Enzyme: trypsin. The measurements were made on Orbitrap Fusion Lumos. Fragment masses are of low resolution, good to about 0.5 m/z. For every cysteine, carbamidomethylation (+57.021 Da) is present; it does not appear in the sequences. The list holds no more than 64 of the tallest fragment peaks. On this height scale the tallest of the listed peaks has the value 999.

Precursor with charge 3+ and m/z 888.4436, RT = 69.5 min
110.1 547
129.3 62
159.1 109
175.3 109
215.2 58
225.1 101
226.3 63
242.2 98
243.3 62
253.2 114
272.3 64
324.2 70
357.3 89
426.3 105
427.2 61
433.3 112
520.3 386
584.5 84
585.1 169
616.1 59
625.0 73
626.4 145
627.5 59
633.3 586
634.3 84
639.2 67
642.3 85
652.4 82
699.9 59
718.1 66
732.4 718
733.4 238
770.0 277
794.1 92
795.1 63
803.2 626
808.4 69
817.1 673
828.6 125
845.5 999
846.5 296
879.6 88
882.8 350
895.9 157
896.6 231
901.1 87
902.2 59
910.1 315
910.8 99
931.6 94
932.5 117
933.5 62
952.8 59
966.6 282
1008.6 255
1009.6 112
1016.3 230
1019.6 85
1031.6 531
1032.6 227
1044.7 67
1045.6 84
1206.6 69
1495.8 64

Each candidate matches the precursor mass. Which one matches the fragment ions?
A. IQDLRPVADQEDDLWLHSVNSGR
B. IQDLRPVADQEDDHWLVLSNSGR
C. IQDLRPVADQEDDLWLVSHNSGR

Result: B, IQDLRPVADQEDDHWLVLSNSGR.

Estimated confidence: secure, 99%
Peak labels: 110.1 [Imm-H], 159.1 [Imm-W], 175.3 [y1], 215.2 [y2-17], 225.1 [b2-17], 242.2 [b2], 357.3 [b3], 433.3 [y4], 520.3 [y5], 585.1 [y10^2 or y15-18^3], 626.4 [b5], 627.5 [b5 M+1], 633.3 [y6], 634.3 [y6 M+1], 642.3 [y11^2], 699.9 [y12^2], 732.4 [y7], 733.4 [y7 M+1], 770.0 [y20^3], 817.1 [b14^2], 828.6 [y14^2], 845.5 [y8], 846.5 [y8 M+1], 882.8 [p-18^3], 901.1 [b15-18^2], 910.1 [b15^2], 966.6 [b16^2], 1008.6 [b9], 1009.6 [b9 M+1], 1016.3 [b17^2], 1019.6 [y18^2], 1031.6 [y9], 1032.6 [y9 M+1], 1495.8 [b13]